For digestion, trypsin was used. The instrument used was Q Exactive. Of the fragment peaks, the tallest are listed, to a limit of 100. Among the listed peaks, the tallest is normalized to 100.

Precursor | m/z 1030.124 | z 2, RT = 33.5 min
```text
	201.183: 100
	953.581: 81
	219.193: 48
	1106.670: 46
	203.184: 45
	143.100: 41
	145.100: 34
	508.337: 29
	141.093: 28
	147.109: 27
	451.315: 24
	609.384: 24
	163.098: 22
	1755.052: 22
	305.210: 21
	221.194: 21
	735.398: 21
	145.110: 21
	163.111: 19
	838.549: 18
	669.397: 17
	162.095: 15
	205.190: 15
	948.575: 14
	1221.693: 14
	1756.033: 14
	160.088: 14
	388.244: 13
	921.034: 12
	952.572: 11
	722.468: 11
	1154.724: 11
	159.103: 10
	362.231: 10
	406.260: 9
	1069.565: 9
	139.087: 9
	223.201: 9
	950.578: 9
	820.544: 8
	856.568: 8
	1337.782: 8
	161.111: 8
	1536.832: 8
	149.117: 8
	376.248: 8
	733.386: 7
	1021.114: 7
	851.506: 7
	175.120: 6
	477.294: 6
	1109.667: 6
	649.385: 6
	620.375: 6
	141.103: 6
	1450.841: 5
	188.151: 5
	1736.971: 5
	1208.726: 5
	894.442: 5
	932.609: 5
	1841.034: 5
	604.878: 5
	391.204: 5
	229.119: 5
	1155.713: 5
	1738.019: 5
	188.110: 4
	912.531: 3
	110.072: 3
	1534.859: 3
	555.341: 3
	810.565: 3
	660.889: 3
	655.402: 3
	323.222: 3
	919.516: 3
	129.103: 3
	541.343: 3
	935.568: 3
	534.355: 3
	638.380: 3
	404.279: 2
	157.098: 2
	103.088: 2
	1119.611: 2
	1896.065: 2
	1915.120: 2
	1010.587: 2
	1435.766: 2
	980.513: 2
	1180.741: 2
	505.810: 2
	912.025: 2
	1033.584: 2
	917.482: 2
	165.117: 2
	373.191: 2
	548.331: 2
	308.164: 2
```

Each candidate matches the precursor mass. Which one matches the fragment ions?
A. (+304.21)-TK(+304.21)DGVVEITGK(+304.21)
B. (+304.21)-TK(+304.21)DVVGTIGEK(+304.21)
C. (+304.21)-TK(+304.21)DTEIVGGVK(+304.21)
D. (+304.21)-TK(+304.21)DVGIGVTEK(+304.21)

A, that is, (+304.21)-TK(+304.21)DGVVEITGK(+304.21).

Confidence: 99%
Marked peaks: 305.21: tag ion; 406.26: b1; 451.32: y1; 508.34: y2; 555.34: b5^2; 604.88: b6^2; 609.38: y3; 660.89: b7-NH3^2; 669.40: b7^2; 722.47: y4; 810.57: a2; 820.54: b2-H2O; 838.55: b2; 851.51: y5; 935.57: b3-H2O; 950.58: y6; 953.58: b3; 1021.11: precursor-H2O^2; 1106.67: y8; 1109.67: b5; 1180.74: a6; 1208.73: b6; 1221.69: y9; 1337.78: b7